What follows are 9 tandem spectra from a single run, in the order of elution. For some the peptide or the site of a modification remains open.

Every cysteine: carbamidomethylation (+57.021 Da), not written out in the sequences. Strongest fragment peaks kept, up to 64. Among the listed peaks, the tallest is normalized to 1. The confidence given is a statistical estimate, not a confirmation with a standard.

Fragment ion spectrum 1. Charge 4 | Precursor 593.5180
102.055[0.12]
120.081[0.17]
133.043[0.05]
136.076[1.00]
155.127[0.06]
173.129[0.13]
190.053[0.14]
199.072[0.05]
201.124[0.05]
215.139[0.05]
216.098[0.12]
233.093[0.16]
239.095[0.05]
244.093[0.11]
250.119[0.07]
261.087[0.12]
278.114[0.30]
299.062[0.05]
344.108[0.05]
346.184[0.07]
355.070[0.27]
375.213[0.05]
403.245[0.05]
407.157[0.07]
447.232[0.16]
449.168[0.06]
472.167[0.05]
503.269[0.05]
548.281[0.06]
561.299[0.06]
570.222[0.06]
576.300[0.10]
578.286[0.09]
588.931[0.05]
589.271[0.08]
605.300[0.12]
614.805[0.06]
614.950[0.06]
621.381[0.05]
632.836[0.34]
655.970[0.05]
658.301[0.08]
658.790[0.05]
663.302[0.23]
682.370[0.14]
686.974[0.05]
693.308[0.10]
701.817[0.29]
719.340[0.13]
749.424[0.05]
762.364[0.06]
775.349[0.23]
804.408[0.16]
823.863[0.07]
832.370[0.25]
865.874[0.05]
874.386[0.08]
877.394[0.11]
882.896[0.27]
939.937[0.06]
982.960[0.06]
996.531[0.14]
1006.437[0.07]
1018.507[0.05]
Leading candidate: YNESLTNFSCHGKNGTTN[Deamidated]GRI
Certainty: 60%
Could also be: YNESLTNFSCHGKN[Deamidated]GTTNGRI - 30%
Peaks accounted for under the best match:
120.081,F immonium
136.076,Y immonium
250.119,a2+
261.087,b2-NH3+
278.114,b2+
407.157,b3+
561.299,y5+
578.286,y11++
588.931,y16+++
589.271,y16+++ isotope
658.301,y12++
693.308,y13-NH3++
701.817,y13++
775.349,y14++
823.863,y15-NH3++
832.370,y15++
874.386,y16-NH3++
882.896,y16++
982.960,y18++
1018.507,y10+

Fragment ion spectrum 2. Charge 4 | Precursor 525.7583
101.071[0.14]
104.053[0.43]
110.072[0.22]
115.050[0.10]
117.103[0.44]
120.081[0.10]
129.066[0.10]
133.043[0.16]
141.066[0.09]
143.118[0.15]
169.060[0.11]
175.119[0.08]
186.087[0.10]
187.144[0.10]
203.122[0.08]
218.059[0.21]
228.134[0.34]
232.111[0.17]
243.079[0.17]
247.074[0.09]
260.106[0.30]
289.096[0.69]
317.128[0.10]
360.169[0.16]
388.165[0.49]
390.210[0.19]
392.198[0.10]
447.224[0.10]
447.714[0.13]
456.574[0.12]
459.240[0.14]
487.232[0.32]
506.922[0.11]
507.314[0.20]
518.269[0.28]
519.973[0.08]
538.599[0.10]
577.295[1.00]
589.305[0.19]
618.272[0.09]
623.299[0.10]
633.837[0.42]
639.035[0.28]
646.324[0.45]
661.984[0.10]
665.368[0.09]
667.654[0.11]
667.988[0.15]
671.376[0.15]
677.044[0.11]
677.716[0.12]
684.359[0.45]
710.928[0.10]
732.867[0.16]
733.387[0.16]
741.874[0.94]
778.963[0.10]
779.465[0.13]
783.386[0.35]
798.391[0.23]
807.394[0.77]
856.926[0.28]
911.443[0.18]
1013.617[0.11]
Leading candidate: VCGAVMDTLKQHGAGAGGTRN
Certainty: 98%
Peaks accounted for:
101.071,Q immonium
104.053,M immonium
110.072,H immonium
115.050,y1-H2O+
129.066,internal-GA
133.043,C(cam) immonium
186.087,internal-GAG
218.059,internal-CG
228.134,internal-GAV
232.111,a2+
247.074,internal-MD
260.106,b2+
289.096,internal-CGA
317.128,b3+
360.169,a4+
388.165,b4+
390.210,y3+
456.574,y14+++
459.240,a5+
487.232,b5+
538.599,y16+++
577.295,y12++
618.272,b6+
633.837,y13++
667.654,y20+++
667.988,y20+++ isotope
684.359,y14++
732.867,y15-H2O++
741.874,y15++
798.391,y16-H2O++
807.394,y16++
856.926,y17++

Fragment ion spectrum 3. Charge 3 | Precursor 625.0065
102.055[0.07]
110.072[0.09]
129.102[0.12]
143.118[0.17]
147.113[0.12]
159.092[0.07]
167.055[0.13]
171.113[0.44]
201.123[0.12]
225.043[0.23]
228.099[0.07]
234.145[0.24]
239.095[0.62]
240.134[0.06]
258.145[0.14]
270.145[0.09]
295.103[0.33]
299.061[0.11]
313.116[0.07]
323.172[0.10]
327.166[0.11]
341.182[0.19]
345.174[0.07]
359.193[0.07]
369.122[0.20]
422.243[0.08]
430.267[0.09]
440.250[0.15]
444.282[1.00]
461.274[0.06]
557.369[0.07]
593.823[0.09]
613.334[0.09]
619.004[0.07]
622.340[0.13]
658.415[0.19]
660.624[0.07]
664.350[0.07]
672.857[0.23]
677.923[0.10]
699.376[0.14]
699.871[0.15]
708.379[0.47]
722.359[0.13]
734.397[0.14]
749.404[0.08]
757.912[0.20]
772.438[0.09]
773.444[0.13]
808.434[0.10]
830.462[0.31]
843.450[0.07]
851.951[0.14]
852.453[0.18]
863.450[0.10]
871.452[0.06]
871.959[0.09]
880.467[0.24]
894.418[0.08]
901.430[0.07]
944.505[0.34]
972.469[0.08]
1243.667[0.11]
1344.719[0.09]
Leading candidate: LGSTVATGKNGDTLPLSKN
Certainty: 99%
Peaks accounted for:
143.118,a2+
171.113,b2+
201.123,internal-TV
240.134,b3-H2O+
258.145,b3+
341.182,b4-H2O+
345.174,internal-GSTV
359.193,b4+
440.250,b5-H2O+
461.274,y4+
593.823,y11++
613.334,y12-H2O++
619.004,precursor-H2O+++
622.340,y12++
664.350,y13-NH3++
672.857,y13++
699.376,y14-H2O++
699.871,y14-NH3++
708.379,y14++
749.404,y15-NH3++
757.912,y15++
808.434,y16++
843.450,y17-NH3++
851.951,y17++
852.453,y17++ isotope
871.452,y18-H2O++
871.959,y18-NH3++
880.467,y18++
944.505,y9+
1243.667,y12+
1344.719,y13+

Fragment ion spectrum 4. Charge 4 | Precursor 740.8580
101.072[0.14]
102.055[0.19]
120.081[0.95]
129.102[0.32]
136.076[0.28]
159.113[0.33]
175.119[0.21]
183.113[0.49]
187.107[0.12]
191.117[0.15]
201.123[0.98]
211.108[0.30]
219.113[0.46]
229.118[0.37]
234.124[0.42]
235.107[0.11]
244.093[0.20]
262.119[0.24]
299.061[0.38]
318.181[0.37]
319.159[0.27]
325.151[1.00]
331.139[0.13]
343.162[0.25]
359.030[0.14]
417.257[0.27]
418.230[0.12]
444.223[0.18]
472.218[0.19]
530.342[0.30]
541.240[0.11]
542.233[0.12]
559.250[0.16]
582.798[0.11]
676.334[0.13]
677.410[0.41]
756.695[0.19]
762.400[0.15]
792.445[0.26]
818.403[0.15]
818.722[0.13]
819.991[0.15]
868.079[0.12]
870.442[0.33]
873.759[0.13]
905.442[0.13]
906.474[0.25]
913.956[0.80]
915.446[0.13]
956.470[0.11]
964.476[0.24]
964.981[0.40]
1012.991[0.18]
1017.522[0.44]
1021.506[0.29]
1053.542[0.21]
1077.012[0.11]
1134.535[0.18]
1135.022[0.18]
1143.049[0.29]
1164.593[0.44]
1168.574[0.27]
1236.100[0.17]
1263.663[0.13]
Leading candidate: EVNFSVDQNTSSENKIDFN[Deamidated]DFIKRL
Certainty: 65%
Could also be: EVNFSVDQNTSSEN[Deamidated]KIDFNDFIKRL - 25%
Peaks accounted for under the best match:
101.072,Q immonium
102.055,a1+
120.081,F immonium
159.113,internal-SV-CO
187.107,internal-SV
201.123,a2+
211.108,b2-H2O+
229.118,b2+
234.124,internal-NF-CO
235.107,internal-FS
244.093,internal-DQ
262.119,internal-NF
325.151,b3-H2O+
343.162,b3+
472.218,b4-H2O+
559.250,b5-H2O+
676.334,b6+
762.400,y12++
818.403,y13-NH3++
870.442,y14++
905.442,y15-NH3++
913.956,y15++
964.476,y16++
964.981,y16++ isotope
1012.991,y17-NH3++
1021.506,y17++
1077.012,y18-NH3++
1134.535,y19-NH3++
1143.049,y19++
1168.574,y9+
1236.100,y21++
1263.663,y10-H2O+

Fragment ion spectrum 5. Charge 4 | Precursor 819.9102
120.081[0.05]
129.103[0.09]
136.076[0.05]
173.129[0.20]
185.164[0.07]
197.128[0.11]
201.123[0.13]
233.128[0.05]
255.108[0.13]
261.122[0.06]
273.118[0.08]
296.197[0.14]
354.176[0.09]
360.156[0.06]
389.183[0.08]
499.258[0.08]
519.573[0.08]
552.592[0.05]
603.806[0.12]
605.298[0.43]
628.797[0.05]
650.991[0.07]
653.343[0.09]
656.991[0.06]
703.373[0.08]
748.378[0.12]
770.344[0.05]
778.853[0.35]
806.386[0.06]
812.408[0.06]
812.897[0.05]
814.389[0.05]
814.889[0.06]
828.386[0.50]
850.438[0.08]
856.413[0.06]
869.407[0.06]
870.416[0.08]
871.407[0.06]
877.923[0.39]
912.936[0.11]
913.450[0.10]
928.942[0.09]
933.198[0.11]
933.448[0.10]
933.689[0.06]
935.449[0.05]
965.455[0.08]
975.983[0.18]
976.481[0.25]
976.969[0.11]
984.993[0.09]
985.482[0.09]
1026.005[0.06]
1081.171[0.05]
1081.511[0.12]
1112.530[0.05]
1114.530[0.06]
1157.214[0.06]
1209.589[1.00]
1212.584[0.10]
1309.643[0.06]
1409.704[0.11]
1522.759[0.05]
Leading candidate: MKETAHSVLGSDANDVVITVPFDFGEKQKN
Certainty: 90%
Peaks accounted for:
120.081,F immonium
173.129,internal-TV-CO
197.128,internal-VP
201.123,internal-TV
360.156,internal-PFD
389.183,b3+
499.258,b9++
519.573,b15+++
552.592,b16+++
605.298,y10++
628.797,b12++
656.991,b19+++
703.373,y6+
770.344,b15-NH3++
778.853,b15++
828.386,b16++
850.438,y7+
869.407,b17-NH3++
877.923,b17++
965.455,y8+
975.983,b19-H2O++
976.481,b19-NH3++
984.993,b19++
1026.005,b20-NH3++
1112.530,y9+
1209.589,y10+
1409.704,y12+

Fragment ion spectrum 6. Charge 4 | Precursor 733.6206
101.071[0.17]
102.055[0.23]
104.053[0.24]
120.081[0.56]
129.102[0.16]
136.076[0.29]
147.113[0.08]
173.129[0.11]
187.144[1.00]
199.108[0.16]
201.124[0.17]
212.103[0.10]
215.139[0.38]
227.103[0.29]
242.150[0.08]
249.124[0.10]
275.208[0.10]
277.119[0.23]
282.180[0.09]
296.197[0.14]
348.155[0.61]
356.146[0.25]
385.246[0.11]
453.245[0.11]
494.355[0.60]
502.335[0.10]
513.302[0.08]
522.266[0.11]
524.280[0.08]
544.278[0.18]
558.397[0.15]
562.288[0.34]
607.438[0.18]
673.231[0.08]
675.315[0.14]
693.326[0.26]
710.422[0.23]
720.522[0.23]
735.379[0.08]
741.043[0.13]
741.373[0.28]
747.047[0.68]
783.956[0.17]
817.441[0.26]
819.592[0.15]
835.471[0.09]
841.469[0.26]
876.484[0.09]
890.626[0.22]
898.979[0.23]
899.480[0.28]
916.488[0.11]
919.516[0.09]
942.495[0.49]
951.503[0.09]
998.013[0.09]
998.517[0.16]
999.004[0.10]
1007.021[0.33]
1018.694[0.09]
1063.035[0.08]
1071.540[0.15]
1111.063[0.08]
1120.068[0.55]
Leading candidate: TLFEAMPEESDDFSQYQLKGLLKKN
Certainty: 90%
Peaks accounted for:
101.071,Q immonium
102.055,E immonium
104.053,M immonium
120.081,F immonium
136.076,Y immonium
187.144,a2+
199.108,internal-PE-CO
215.139,b2+
227.103,internal-PE
242.150,internal-QL
249.124,internal-FE-CO
277.119,internal-FE
348.155,internal-FEA
356.146,internal-PEE
502.335,y4+
544.278,b5-H2O+
562.288,b5+
673.231,internal-PEESDD
675.315,b6-H2O+
693.326,b6+
710.422,y12++
747.047,y19+++
783.956,y13++
841.469,y14++
898.979,y15++
899.480,y15++ isotope
942.495,y16++
998.013,y17-H2O++
998.517,y17-H2O++ isotope
1007.021,y17++
1063.035,y18-NH3++
1071.540,y18++
1111.063,y19-H2O++
1120.068,y19++

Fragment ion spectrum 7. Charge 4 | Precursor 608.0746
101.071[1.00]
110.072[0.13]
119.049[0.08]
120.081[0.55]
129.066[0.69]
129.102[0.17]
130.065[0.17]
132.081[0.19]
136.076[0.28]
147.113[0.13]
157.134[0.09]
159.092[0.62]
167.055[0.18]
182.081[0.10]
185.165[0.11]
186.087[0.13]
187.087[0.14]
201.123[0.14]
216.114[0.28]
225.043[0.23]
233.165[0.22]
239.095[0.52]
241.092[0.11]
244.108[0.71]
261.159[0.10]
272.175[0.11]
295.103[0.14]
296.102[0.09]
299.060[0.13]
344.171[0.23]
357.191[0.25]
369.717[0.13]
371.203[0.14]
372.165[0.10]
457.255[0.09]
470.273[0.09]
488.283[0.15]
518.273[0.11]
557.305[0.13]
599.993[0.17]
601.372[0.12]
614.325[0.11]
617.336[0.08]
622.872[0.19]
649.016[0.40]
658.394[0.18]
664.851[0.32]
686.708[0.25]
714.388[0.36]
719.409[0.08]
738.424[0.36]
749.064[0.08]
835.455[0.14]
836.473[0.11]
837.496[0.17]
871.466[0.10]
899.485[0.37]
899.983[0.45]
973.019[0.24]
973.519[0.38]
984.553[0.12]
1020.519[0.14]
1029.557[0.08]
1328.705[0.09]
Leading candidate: GAGWLFGAKVTNEFVHIN[Deamidated]NLKL
Certainty: 35%
Could also be: GAGWLFGAKVTNEFVHINN[Deamidated]LKL - 30%; GAGWLFGAKVTN[Deamidated]EFVHINNLKL - 25%
Peaks accounted for under the best match:
101.071,a2+
110.072,H immonium
120.081,F immonium
129.066,b2+
159.092,W immonium
186.087,b3+
372.165,b4+
557.305,y14+++
599.993,y16+++
614.325,y10++
649.016,y17+++
686.708,y18+++
835.455,y14++
899.485,y16++
899.983,y16++ isotope
973.019,y17++
973.519,y17++ isotope
1029.557,y18++

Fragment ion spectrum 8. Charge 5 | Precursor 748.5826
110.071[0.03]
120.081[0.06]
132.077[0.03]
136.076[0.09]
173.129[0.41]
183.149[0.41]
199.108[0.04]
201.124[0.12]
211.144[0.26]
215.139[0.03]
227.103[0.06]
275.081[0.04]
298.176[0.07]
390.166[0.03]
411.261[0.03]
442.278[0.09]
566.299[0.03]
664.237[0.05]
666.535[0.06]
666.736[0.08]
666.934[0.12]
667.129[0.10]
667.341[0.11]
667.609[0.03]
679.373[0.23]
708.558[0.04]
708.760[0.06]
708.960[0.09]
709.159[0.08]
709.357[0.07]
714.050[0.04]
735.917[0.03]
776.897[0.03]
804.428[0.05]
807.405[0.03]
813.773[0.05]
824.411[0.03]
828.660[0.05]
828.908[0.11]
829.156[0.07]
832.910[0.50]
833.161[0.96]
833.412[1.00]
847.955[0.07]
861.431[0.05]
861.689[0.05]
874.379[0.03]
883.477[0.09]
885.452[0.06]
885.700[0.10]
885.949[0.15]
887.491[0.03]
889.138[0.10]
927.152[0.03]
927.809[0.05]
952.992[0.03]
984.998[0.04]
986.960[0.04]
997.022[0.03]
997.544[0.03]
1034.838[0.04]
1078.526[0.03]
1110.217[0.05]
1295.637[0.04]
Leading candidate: SLPLPEYCNPEGKFN[Deamidated]LASHLPGFFVRPDLGPRL
Certainty: 40%
Could also be: SLPLPEYCN[Deamidated]PEGKFNLASHLPGFFVRPDLGPRL - 35%; SLPLPEYCNPEGKFNLASHLPGFFVRPDLGPRL with an M+1 precursor - 10%
Peaks accounted for under the best match:
110.071,H immonium
120.081,F immonium
136.076,Y immonium
173.129,a2+
201.124,b2+
298.176,b3+
411.261,b4+
442.278,y4+
735.917,y13++
813.773,y22+++
889.138,y24+++
927.152,y25+++
1078.526,b19++
1110.217,y29+++

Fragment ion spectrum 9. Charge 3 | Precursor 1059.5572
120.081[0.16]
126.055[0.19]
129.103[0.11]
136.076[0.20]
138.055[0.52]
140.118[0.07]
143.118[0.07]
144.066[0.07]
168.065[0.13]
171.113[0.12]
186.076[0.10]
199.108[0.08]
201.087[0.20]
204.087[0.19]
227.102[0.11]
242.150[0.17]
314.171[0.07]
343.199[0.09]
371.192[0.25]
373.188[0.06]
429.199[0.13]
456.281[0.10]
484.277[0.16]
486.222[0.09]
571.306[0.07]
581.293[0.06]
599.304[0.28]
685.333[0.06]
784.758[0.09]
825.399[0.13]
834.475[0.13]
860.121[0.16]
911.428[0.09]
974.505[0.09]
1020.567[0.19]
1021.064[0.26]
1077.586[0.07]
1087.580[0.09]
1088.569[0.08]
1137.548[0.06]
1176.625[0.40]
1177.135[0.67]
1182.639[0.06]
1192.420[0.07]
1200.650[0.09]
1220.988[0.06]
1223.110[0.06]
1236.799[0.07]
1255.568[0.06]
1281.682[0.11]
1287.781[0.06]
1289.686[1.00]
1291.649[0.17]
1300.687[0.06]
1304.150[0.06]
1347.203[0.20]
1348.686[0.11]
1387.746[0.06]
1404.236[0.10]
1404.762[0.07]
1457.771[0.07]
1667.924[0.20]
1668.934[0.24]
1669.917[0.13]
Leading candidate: GLAELDPEPTNPFQPIASVIIENEGKLER
Certainty: 90%
Peaks accounted for:
120.081,F immonium
143.118,a2+
171.113,b2+
199.108,internal-PT
201.087,internal-AE
227.102,internal-PE
242.150,b3+
314.171,internal-LAE
343.199,a4+
371.192,b4+
373.188,internal-PFQ
429.199,internal-AELD
456.281,a5+
484.277,b5+
486.222,internal-IENE
571.306,a6+
581.293,b6-H2O+
599.304,b6+
685.333,internal-PTNPFQ
825.399,b8+
834.475,y15++
974.505,y8+
1020.567,y18++
1021.064,y18++ isotope
1077.586,y19++
1087.580,y9+
1137.548,b11+
1176.625,y21++
1177.135,y21++ isotope
1182.639,y10-H2O+
1200.650,y10+
1289.686,y23++
1347.203,y24++
1457.771,y13+
1667.924,y15+
1668.934,y15+ isotope

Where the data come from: The sample was prepared from Homo sapiens. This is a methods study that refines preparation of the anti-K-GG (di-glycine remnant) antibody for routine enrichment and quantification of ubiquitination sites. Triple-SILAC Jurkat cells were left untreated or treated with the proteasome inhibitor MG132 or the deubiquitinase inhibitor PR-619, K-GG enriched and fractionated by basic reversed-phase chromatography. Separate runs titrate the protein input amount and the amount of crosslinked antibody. Experimental condition: strain: Jurkat; extract: K-GG peptide immunoprecipitation; method: SILAC triple labelling (light/medium/heavy), basic reversed-phase fractionation; fraction: basic reversed-phase fraction 1. Fragmentation technique: HCD.